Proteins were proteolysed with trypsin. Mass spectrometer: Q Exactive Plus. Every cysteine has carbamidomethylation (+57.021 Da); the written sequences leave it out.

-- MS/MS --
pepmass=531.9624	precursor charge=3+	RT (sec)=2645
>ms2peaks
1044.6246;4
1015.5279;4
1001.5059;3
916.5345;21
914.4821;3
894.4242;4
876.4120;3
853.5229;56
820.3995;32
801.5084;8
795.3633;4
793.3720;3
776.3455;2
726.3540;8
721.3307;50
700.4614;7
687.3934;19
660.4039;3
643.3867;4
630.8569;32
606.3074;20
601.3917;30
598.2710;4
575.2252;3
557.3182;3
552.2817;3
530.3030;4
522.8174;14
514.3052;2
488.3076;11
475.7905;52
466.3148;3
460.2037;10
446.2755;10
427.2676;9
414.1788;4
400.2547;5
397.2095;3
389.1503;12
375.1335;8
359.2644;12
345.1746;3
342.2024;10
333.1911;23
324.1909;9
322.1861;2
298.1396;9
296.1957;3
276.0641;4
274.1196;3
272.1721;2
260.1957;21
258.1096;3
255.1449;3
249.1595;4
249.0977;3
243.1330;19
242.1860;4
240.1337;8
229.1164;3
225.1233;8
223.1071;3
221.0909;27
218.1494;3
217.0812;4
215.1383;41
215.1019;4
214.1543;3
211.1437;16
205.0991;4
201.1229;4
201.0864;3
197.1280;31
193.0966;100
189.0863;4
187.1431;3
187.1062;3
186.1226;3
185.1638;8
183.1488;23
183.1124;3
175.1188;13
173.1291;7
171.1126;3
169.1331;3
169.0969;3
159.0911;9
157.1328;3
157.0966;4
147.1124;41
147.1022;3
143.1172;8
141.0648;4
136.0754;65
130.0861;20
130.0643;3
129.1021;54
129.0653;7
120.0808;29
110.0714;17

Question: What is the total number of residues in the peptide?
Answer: 14 residues long.

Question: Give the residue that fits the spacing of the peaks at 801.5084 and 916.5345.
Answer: The two peaks differ by 115.0261; this matches aspartate (D), residue mass 115.0269.

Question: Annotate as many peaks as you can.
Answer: 147.1124 y1 | 260.1957 y2 | 359.2644 y3 | 488.3076 y4 | 601.3917 y5 | 700.4614 y6 | 801.5084 y7 | 916.5345 y8 | 1044.6246 y9 | 522.8174 y9++ | 630.8569 y11++ | 687.3934 y12++ | 221.0909 b2 | 793.3720 b7 | 894.4242 b8 | 129.1021 y1-H2O | 130.0861 y1-NH3 | 242.1860 y2-H2O | 514.3052 y9-NH3++ | 776.3455 b7-NH3 | 876.4120 b8-H2O | 193.0966 a2 | 345.1746 internal SEK | 460.2037 internal SEKD | 136.0754 imm(Y)

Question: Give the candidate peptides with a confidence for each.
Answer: GYISEKDTVLEVLK - 0.99
Another precursor seems to contribute: ELVDCLWK [z=2] - 243.1330 b2 | 333.1911 y2 | 342.2024 b3 | 446.2755 y3 | 606.3074 y4 | 721.3307 y5 | 820.3995 y6